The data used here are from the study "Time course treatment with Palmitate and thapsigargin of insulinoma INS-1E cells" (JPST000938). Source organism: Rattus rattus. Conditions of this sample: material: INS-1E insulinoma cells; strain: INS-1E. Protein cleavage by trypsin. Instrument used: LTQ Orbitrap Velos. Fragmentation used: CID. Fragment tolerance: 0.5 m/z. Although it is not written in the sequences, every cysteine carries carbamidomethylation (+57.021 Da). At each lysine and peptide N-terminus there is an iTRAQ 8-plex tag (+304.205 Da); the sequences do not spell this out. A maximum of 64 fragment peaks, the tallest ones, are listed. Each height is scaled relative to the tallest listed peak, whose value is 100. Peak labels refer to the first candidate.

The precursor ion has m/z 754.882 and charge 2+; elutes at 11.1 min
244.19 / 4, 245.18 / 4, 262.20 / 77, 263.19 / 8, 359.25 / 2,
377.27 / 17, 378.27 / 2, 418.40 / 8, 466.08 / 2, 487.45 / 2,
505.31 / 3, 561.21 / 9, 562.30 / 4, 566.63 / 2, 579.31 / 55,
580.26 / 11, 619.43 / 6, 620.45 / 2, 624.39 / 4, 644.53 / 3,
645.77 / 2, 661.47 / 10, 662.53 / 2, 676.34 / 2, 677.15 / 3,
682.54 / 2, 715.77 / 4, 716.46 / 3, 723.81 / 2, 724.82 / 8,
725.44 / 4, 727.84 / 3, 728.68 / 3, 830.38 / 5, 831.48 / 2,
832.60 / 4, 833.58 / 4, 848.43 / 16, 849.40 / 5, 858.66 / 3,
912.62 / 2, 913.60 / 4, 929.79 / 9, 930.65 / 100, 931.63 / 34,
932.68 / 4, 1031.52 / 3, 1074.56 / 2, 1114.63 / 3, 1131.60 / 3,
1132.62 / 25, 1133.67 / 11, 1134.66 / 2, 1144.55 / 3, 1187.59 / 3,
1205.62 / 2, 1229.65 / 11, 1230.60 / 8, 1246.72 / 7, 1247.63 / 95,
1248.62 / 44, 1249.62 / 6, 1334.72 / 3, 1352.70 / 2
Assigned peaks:
y2 +SR: 262.20
y3 +D: 377.27
y5 +SD: 579.31
y8 +PGD: 848.43
b1 +I: 418.40
b2 +S: 505.31
b3 +R: 661.47
b6 +PGD: 930.65
b8 +SD: 1132.62
b9 +D: 1247.63
b10 +S: 1334.72
y2-18: 244.19
y2-17: 245.18
y3-18: 359.25
y5-18: 561.21
y6-18: 676.34
y8-18: 830.38
y10-17: 1074.56
b2-18: 487.45
b3-17: 644.53
b6-18: 912.62
b6-17: 913.60
b8-18: 1114.63
b9-18: 1229.65
y3 isotope: 378.27
y5 isotope: 580.26
b3 isotope: 662.53
y8-18 isotope: 831.48
y8 isotope: 849.40
b6 isotope: 931.63
b8 isotope: 1133.67
b9 isotope: 1248.62
Top hit: ISRPGDSDDSR
Estimated confidence: high, 99%
Modifications: only the fixed ones
Calculated mass: 1507.7534 Da
Share of listed intensity explained: 82%
Cleavages seen: 7 of 10
Source protein: Heterogeneous nuclear ribonucleoprotein L (Hnrnpl, F1LQ48)
Location: 176-186
Observed mass: 1507.749 Da
Order not fixed by the main ion series: P4-D6, S7-D8